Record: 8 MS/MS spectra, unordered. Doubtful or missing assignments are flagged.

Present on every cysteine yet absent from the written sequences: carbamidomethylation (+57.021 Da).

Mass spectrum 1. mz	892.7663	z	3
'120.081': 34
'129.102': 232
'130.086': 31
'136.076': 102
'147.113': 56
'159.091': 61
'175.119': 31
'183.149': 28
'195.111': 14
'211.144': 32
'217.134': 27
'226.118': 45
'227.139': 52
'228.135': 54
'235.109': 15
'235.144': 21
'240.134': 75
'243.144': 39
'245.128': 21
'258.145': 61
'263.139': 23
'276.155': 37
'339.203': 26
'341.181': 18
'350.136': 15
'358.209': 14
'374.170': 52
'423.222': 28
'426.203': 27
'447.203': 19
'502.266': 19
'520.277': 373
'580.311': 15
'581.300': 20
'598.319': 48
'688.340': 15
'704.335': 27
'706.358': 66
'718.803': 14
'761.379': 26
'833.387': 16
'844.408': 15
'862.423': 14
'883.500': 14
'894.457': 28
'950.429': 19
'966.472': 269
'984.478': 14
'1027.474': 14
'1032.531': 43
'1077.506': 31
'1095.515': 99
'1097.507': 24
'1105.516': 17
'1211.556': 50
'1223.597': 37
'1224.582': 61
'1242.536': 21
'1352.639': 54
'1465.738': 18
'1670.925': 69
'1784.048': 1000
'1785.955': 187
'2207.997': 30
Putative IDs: {"(ac)-ALNKEYTYADLEKEPYWPFEK": 0.99}
Share of listed intensity explained: 54%
Interpreted peaks:
'120.081': 34 imm. F
'129.102': 232 y1-18
'130.086': 31 y1-17
'136.076': 102 imm. Y
'147.113': 56 y1
'159.091': 61 imm. W
'175.119': 31 ?
'183.149': 28 ?
'195.111': 14 ?
'211.144': 32 ?
'217.134': 27 internal PF-28
'226.118': 45 ?
'227.139': 52 b2
'228.135': 54 internal LN
'235.109': 15 internal YA
'235.144': 21 b4^2+
'240.134': 75 ?
'243.144': 39 internal NK
'245.128': 21 internal PF
'258.145': 61 y2-18
'263.139': 23 ?
'276.155': 37 y2
'339.203': 26 ?
'341.181': 18 b3
'350.136': 15 internal YAD
'358.209': 14 ?
'374.170': 52 internal PFE
'423.222': 28 y3
'426.203': 27 y6-18^2+
'447.203': 19 internal PYW
'502.266': 19 y4-18
'520.277': 373 y4
'580.311': 15 b5-18
'581.300': 20 b5-17
'598.319': 48 b5
'688.340': 15 y5-18
'704.335': 27 ?
'706.358': 66 y5
'718.803': 14 ?
'761.379': 26 b6
'833.387': 16 ?
'844.408': 15 b7-18
'862.423': 14 b7
'883.500': 14 ?
'894.457': 28 ?
'950.429': 19 ?
'966.472': 269 y7
'984.478': 14 ?
'1027.474': 14 ?
'1032.531': 43 ?
'1077.506': 31 y8-18
'1095.515': 99 y8
'1097.507': 24 ?
'1105.516': 17 ?
'1211.556': 50 b10
'1223.597': 37 y9
'1224.582': 61 ?
'1242.536': 21 ?
'1352.639': 54 y10
'1465.738': 18 y11
'1670.925': 69 ?
'1784.048': 1000 ?
'1785.955': 187 ?
'2207.997': 30 y17

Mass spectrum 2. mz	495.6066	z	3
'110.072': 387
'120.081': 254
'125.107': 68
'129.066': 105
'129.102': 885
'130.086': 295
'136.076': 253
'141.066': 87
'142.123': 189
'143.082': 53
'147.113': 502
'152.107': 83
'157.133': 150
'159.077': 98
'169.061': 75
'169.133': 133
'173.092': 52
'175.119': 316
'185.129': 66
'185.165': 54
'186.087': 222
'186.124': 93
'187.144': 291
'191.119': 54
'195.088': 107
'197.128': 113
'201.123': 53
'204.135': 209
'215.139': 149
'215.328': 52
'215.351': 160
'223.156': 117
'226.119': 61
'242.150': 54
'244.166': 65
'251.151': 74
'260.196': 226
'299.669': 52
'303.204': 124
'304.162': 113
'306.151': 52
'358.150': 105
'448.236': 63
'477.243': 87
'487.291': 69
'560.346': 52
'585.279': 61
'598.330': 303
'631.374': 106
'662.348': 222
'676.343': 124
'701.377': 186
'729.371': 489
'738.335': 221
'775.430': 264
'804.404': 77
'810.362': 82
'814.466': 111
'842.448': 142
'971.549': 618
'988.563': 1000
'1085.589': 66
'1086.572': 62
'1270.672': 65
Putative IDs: {"LTGQNPVLTKEER": 0.99}
Share of listed intensity explained: 23%
Interpreted peaks:
'110.072': 387 ?
'120.081': 254 ?
'125.107': 68 ?
'129.066': 105 ?
'129.102': 885 ?
'130.086': 295 ?
'136.076': 253 ?
'141.066': 87 ?
'142.123': 189 ?
'143.082': 53 ?
'147.113': 502 ?
'152.107': 83 ?
'157.133': 150 ?
'159.077': 98 ?
'169.061': 75 ?
'169.133': 133 ?
'173.092': 52 ?
'175.119': 316 y1
'185.129': 66 ?
'185.165': 54 ?
'186.087': 222 ?
'186.124': 93 ?
'187.144': 291 a2
'191.119': 54 ?
'195.088': 107 ?
'197.128': 113 b2-18
'201.123': 53 ?
'204.135': 209 ?
'215.139': 149 b2
'215.328': 52 ?
'215.351': 160 ?
'223.156': 117 ?
'226.119': 61 ?
'242.150': 54 ?
'244.166': 65 a3
'251.151': 74 ?
'260.196': 226 ?
'299.669': 52 ?
'303.204': 124 ?
'304.162': 113 y2
'306.151': 52 ?
'358.150': 105 ?
'448.236': 63 ?
'477.243': 87 ?
'487.291': 69 ?
'560.346': 52 ?
'585.279': 61 ?
'598.330': 303 y10-18^2+
'631.374': 106 ?
'662.348': 222 y5
'676.343': 124 ?
'701.377': 186 ?
'729.371': 489 ?
'738.335': 221 ?
'775.430': 264 y6
'804.404': 77 ?
'810.362': 82 ?
'814.466': 111 ?
'842.448': 142 ?
'971.549': 618 y8
'988.563': 1000 ?
'1085.589': 66 y9
'1086.572': 62 ?
'1270.672': 65 y11

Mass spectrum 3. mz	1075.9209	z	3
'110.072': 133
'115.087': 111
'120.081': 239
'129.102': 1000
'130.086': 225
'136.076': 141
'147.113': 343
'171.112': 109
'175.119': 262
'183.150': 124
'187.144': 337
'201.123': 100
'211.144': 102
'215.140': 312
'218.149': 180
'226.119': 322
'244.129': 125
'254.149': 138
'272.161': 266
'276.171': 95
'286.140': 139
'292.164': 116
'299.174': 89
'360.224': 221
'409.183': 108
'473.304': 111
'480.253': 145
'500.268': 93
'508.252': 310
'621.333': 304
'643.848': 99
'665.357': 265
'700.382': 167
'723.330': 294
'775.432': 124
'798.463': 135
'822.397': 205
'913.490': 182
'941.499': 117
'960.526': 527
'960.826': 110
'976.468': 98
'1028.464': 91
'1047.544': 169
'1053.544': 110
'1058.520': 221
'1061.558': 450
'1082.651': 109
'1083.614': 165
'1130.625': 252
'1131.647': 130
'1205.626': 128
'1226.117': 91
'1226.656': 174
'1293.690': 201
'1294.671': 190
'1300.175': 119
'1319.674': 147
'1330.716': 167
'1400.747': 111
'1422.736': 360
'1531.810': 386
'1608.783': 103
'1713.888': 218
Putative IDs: {"TIGIDKFGASAPAGIIYKEYGITAESVIAAAK": 0.99}
Share of listed intensity explained: 58%
Interpreted peaks:
'110.072': 133 ?
'115.087': 111 ?
'120.081': 239 imm. F
'129.102': 1000 y1-18
'130.086': 225 y1-17
'136.076': 141 imm. Y
'147.113': 343 y1
'171.112': 109 internal IG
'175.119': 262 ?
'183.150': 124 ?
'187.144': 337 a2
'201.123': 100 y2-17
'211.144': 102 ?
'215.140': 312 b2
'218.149': 180 y2
'226.119': 322 internal PAG
'244.129': 125 internal DK
'254.149': 138 b3-18
'272.161': 266 b3
'276.171': 95 internal KF
'286.140': 139 internal GID
'292.164': 116 internal YK
'299.174': 89 ?
'360.224': 221 y4
'409.183': 108 ?
'473.304': 111 y5
'480.253': 145 ?
'500.268': 93 b5
'508.252': 310 ?
'621.333': 304 ?
'643.848': 99 b14^2+
'665.357': 265 ?
'700.382': 167 b15^2+
'723.330': 294 ?
'775.432': 124 b7
'798.463': 135 ?
'822.397': 205 ?
'913.490': 182 ?
'941.499': 117 ?
'960.526': 527 y10
'960.826': 110 ?
'976.468': 98 ?
'1028.464': 91 ?
'1047.544': 169 ?
'1053.544': 110 ?
'1058.520': 221 ?
'1061.558': 450 b11
'1082.651': 109 ?
'1083.614': 165 ?
'1130.625': 252 y12
'1131.647': 130 ?
'1205.626': 128 ?
'1226.117': 91 ?
'1226.656': 174 ?
'1293.690': 201 y13
'1294.671': 190 ?
'1300.175': 119 ?
'1319.674': 147 ?
'1330.716': 167 ?
'1400.747': 111 ?
'1422.736': 360 y14
'1531.810': 386 b31-17^2+
'1608.783': 103 ?
'1713.888': 218 y16

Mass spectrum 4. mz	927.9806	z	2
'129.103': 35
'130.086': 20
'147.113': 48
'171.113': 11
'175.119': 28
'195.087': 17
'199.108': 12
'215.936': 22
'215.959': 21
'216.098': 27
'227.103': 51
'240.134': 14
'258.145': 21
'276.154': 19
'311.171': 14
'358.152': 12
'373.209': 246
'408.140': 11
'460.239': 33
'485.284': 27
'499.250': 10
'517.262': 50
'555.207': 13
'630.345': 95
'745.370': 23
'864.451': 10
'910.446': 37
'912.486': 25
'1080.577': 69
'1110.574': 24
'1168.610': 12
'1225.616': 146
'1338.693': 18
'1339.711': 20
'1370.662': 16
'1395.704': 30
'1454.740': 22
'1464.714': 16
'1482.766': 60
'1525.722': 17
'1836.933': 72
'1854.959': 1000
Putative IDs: {"LTNRPNATIEDIGSPEK": 0.99}
Share of listed intensity explained: 78%
Interpreted peaks:
'129.103': 35 y1-18
'130.086': 20 y1-17
'147.113': 48 y1
'171.113': 11 ?
'175.119': 28 ?
'195.087': 17 ?
'199.108': 12 ?
'215.936': 22 ?
'215.959': 21 ?
'216.098': 27 ?
'227.103': 51 ?
'240.134': 14 ?
'258.145': 21 y2-18
'276.154': 19 y2
'311.171': 14 b3-18
'358.152': 12 ?
'373.209': 246 y3
'408.140': 11 ?
'460.239': 33 y4
'485.284': 27 b4
'499.250': 10 y5-18
'517.262': 50 y5
'555.207': 13 ?
'630.345': 95 y6
'745.370': 23 y7
'864.451': 10 ?
'910.446': 37 ?
'912.486': 25 ?
'1080.577': 69 ?
'1110.574': 24 b10
'1168.610': 12 ?
'1225.616': 146 b11
'1338.693': 18 b12
'1339.711': 20 ?
'1370.662': 16 y13
'1395.704': 30 b13
'1454.740': 22 ?
'1464.714': 16 ?
'1482.766': 60 b14
'1525.722': 17 ?
'1836.933': 72 ?
'1854.959': 1000 precursor

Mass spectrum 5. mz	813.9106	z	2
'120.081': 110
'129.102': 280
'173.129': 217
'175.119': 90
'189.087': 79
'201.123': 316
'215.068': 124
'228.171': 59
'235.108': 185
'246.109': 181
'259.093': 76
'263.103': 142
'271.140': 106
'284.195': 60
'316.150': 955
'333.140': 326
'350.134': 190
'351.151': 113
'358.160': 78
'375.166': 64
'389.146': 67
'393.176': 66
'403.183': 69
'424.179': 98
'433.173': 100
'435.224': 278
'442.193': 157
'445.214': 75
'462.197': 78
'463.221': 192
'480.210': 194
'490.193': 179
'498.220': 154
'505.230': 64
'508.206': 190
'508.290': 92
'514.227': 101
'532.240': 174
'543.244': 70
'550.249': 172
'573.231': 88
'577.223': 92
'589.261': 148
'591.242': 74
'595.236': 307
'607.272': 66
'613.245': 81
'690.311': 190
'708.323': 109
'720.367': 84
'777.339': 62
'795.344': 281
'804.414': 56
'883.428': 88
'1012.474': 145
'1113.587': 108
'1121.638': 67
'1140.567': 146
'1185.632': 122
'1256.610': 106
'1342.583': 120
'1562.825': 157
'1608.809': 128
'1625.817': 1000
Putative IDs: {"APDGTPEIRPLDM(ox)AK": 0.60}
Interpreted peaks:
'120.081': 110 ?
'129.102': 280 y1-18
'173.129': 217 ?
'175.119': 90 ?
'189.087': 79 ?
'201.123': 316 y2-17
'215.068': 124 ?
'228.171': 59 ?
'235.108': 185 ?
'246.109': 181 ?
'259.093': 76 ?
'263.103': 142 ?
'271.140': 106 ?
'284.195': 60 ?
'316.150': 955 ?
'333.140': 326 ?
'350.134': 190 ?
'351.151': 113 ?
'358.160': 78 ?
'375.166': 64 ?
'389.146': 67 ?
'393.176': 66 ?
'403.183': 69 ?
'424.179': 98 b5-18
'433.173': 100 ?
'435.224': 278 ?
'442.193': 157 b5
'445.214': 75 ?
'462.197': 78 y4-18
'463.221': 192 ?
'480.210': 194 y4
'490.193': 179 ?
'498.220': 154 ?
'505.230': 64 ?
'508.206': 190 ?
'508.290': 92 ?
'514.227': 101 ?
'532.240': 174 ?
'543.244': 70 ?
'550.249': 172 ?
'573.231': 88 ?
'577.223': 92 ?
'589.261': 148 ?
'591.242': 74 ?
'595.236': 307 ?
'607.272': 66 ?
'613.245': 81 ?
'690.311': 190 ?
'708.323': 109 ?
'720.367': 84 ?
'777.339': 62 ?
'795.344': 281 ?
'804.414': 56 ?
'883.428': 88 ?
'1012.474': 145 ?
'1113.587': 108 ?
'1121.638': 67 y10-64
'1140.567': 146 ?
'1185.632': 122 y10
'1256.610': 106 ?
'1342.583': 120 ?
'1562.825': 157 ?
'1608.809': 128 ?
'1625.817': 1000 ?

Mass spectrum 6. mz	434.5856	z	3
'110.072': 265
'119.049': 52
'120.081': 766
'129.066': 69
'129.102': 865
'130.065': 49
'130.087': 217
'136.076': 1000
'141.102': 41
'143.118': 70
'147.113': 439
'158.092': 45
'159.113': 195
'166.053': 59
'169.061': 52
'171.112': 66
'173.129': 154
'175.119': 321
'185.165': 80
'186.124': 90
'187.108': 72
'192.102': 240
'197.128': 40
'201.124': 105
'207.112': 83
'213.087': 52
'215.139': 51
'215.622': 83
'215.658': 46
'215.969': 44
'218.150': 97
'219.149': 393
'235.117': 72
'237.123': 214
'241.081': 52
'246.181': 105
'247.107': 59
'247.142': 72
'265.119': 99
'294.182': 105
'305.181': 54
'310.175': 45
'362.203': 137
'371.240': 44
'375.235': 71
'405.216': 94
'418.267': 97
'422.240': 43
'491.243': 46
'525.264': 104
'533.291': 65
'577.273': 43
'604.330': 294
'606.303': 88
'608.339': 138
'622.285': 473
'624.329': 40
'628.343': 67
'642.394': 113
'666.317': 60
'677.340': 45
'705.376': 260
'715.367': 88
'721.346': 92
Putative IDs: {"GKNIIVATGSDVK": 0.90}
Share of listed intensity explained: 19%
Interpreted peaks:
'110.072': 265 ?
'119.049': 52 ?
'120.081': 766 ?
'129.066': 69 ?
'129.102': 865 y1-18
'130.065': 49 ?
'130.087': 217 y1-17
'136.076': 1000 ?
'141.102': 41 ?
'143.118': 70 ?
'147.113': 439 y1
'158.092': 45 ?
'159.113': 195 ?
'166.053': 59 ?
'169.061': 52 ?
'171.112': 66 ?
'173.129': 154 ?
'175.119': 321 ?
'185.165': 80 ?
'186.124': 90 b2
'187.108': 72 ?
'192.102': 240 ?
'197.128': 40 ?
'201.124': 105 ?
'207.112': 83 ?
'213.087': 52 ?
'215.139': 51 ?
'215.622': 83 ?
'215.658': 46 ?
'215.969': 44 ?
'218.150': 97 ?
'219.149': 393 ?
'235.117': 72 ?
'237.123': 214 ?
'241.081': 52 ?
'246.181': 105 y2
'247.107': 59 ?
'247.142': 72 ?
'265.119': 99 ?
'294.182': 105 ?
'305.181': 54 ?
'310.175': 45 ?
'362.203': 137 ?
'371.240': 44 ?
'375.235': 71 ?
'405.216': 94 ?
'418.267': 97 ?
'422.240': 43 ?
'491.243': 46 ?
'525.264': 104 ?
'533.291': 65 ?
'577.273': 43 ?
'604.330': 294 ?
'606.303': 88 y6
'608.339': 138 ?
'622.285': 473 ?
'624.329': 40 ?
'628.343': 67 ?
'642.394': 113 ?
'666.317': 60 ?
'677.340': 45 y7
'705.376': 260 ?
'715.367': 88 ?
'721.346': 92 ?

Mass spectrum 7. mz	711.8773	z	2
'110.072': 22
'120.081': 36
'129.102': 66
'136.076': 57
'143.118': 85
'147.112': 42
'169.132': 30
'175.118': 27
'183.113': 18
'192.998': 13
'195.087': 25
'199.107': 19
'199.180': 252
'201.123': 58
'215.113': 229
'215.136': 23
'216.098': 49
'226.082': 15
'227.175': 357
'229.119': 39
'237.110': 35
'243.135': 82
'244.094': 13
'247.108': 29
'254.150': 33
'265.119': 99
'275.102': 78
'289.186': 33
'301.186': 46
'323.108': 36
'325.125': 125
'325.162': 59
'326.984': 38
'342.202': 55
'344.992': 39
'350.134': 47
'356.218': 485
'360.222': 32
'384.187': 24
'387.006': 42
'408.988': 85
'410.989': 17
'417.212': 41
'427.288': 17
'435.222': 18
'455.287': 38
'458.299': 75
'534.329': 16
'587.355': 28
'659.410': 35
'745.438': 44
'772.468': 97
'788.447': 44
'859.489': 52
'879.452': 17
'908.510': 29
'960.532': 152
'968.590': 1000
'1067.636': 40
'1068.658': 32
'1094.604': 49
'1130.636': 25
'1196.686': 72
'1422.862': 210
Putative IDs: {"EYGITAESVIAAAK": 0.90}
Share of listed intensity explained: 16%
Interpreted peaks:
'110.072': 22 ?
'120.081': 36 ?
'129.102': 66 y1-18
'136.076': 57 imm. Y
'143.118': 85 ?
'147.112': 42 y1
'169.132': 30 ?
'175.118': 27 ?
'183.113': 18 ?
'192.998': 13 ?
'195.087': 25 ?
'199.107': 19 ?
'199.180': 252 ?
'201.123': 58 y2-17
'215.113': 229 ?
'215.136': 23 ?
'216.098': 49 ?
'226.082': 15 ?
'227.175': 357 ?
'229.119': 39 ?
'237.110': 35 ?
'243.135': 82 ?
'244.094': 13 ?
'247.108': 29 ?
'254.150': 33 ?
'265.119': 99 a2
'275.102': 78 b2-18
'289.186': 33 y3
'301.186': 46 ?
'323.108': 36 ?
'325.125': 125 ?
'325.162': 59 ?
'326.984': 38 ?
'342.202': 55 ?
'344.992': 39 ?
'350.134': 47 b3
'356.218': 485 ?
'360.222': 32 y4
'384.187': 24 ?
'387.006': 42 ?
'408.988': 85 ?
'410.989': 17 ?
'417.212': 41 ?
'427.288': 17 ?
'435.222': 18 ?
'455.287': 38 ?
'458.299': 75 ?
'534.329': 16 ?
'587.355': 28 ?
'659.410': 35 y7
'745.438': 44 ?
'772.468': 97 ?
'788.447': 44 y8
'859.489': 52 y9
'879.452': 17 ?
'908.510': 29 ?
'960.532': 152 y10
'968.590': 1000 ?
'1067.636': 40 ?
'1068.658': 32 ?
'1094.604': 49 ?
'1130.636': 25 y12
'1196.686': 72 ?
'1422.862': 210 ?

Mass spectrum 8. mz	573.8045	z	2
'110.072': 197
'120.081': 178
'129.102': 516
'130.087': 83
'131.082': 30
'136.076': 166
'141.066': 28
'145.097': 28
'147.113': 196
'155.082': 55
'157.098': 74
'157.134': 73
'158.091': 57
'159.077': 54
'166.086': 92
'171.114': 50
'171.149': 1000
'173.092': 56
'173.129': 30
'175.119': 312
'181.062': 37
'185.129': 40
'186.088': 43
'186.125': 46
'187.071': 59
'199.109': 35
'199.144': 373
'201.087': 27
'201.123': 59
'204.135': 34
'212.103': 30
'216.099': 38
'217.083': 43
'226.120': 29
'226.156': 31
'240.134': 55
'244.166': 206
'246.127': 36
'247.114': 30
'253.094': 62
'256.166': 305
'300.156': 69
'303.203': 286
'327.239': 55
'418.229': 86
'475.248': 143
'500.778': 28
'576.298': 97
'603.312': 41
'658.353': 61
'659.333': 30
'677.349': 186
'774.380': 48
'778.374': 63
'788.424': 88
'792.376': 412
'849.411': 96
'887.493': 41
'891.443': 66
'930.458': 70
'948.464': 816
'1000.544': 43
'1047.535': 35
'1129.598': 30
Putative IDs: {"VVGVDTTGDGVK": 0.99}
Share of listed intensity explained: 63%
Interpreted peaks:
'110.072': 197 ?
'120.081': 178 ?
'129.102': 516 y1-18
'130.087': 83 y1-17
'131.082': 30 internal TG-28
'136.076': 166 ?
'141.066': 28 internal TG-18
'145.097': 28 ?
'147.113': 196 y1
'155.082': 55 ?
'157.098': 74 internal VG
'157.134': 73 ?
'158.091': 57 ?
'159.077': 54 internal TG
'166.086': 92 ?
'171.114': 50 ?
'171.149': 1000 a2
'173.092': 56 ?
'173.129': 30 ?
'175.119': 312 ?
'181.062': 37 ?
'185.129': 40 ?
'186.088': 43 ?
'186.125': 46 ?
'187.071': 59 ?
'199.109': 35 ?
'199.144': 373 b2
'201.087': 27 ?
'201.123': 59 ?
'204.135': 34 ?
'212.103': 30 ?
'216.099': 38 ?
'217.083': 43 internal DT
'226.120': 29 ?
'226.156': 31 ?
'240.134': 55 ?
'244.166': 206 ?
'246.127': 36 ?
'247.114': 30 ?
'253.094': 62 ?
'256.166': 305 b3
'300.156': 69 ?
'303.203': 286 y3
'327.239': 55 ?
'418.229': 86 y4
'475.248': 143 y5
'500.778': 28 ?
'576.298': 97 y6
'603.312': 41 ?
'658.353': 61 ?
'659.333': 30 y7-18
'677.349': 186 y7
'774.380': 48 ?
'778.374': 63 ?
'788.424': 88 ?
'792.376': 412 y8
'849.411': 96 ?
'887.493': 41 ?
'891.443': 66 y9
'930.458': 70 y10-18
'948.464': 816 y10
'1000.544': 43 ?
'1047.535': 35 y11
'1129.598': 30 ?

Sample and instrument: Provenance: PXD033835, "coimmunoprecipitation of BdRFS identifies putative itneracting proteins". The sample under study is from Brachypodium distachyon. The proteins were cleaved with trypsin. The mass spectrometer used for acquisition was Q Exactive HF. Charge deconvolution was applied to those fragments whose charge was readable.